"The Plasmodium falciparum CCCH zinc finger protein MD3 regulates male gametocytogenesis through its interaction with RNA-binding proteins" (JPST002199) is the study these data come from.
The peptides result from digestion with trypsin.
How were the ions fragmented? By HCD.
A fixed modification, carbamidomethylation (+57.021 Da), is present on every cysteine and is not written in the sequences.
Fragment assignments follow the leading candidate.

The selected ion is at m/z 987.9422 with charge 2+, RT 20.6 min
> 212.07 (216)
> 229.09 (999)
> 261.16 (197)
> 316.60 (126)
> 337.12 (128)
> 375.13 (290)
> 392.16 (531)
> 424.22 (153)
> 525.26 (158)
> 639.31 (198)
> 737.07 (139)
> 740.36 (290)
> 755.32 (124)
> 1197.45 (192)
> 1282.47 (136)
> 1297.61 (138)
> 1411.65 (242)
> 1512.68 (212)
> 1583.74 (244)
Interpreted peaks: 212.07 b2-NH3, 229.09 b2, 261.16 y2, 375.13 b3-NH3, 392.16 b3, 424.22 y3, 525.26 y4, 639.31 y5, 740.36 y6, 1297.61 y11, 1411.65 y12, 1512.68 y13, 1583.74 y14
Proposed peptide: NNYATNTNDNITNTYNK - very high
PTMs: none; Elemental formula: C81H123N25O33; Calculated monoisotopic mass: 1973.8715 Da; Explained intensity: 82%; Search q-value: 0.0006